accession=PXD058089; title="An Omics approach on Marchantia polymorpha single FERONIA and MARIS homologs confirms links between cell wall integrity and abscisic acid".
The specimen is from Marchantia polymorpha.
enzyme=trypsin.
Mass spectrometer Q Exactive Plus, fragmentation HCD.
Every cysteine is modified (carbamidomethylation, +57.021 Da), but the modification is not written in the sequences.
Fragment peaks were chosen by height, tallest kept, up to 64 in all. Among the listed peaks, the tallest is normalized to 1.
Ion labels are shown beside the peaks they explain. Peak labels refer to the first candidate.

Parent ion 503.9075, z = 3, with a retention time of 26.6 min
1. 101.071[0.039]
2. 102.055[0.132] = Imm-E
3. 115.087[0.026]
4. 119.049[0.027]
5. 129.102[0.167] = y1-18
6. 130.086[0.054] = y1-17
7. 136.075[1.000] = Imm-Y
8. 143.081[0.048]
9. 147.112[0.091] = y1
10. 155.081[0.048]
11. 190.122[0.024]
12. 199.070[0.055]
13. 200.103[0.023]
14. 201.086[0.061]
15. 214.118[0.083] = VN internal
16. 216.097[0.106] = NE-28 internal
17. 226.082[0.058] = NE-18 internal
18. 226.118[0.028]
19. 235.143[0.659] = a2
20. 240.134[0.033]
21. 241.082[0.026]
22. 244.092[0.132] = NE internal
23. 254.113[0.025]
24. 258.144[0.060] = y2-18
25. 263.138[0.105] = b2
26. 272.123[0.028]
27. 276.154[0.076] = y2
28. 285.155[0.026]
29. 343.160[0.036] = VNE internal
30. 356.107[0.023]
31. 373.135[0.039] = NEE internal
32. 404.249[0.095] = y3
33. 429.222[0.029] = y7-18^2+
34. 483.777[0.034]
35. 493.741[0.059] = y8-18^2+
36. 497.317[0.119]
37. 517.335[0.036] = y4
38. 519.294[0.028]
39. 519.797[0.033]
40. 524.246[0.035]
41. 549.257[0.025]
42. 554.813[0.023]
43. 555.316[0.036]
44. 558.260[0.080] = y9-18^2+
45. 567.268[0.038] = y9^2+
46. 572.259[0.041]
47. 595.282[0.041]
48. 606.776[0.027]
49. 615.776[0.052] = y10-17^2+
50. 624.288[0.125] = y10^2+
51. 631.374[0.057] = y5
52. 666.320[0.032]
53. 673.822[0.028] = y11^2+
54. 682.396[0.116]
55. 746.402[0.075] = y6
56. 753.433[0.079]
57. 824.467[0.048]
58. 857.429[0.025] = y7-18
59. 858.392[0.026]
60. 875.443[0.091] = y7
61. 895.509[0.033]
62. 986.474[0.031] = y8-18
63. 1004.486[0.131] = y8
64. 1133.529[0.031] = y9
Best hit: YVNEEEDNIKEK [near certain, 99%]
PTMs: none
Calculated monoisotopic mass: 1508.6995 Da
Bond coverage: 11 of 11
Source protein: STAS domain-containing protein (AXG93_3791s1000, A0A176WQT0)
Protein positions: 570-581
Taxon: Marchantia polymorpha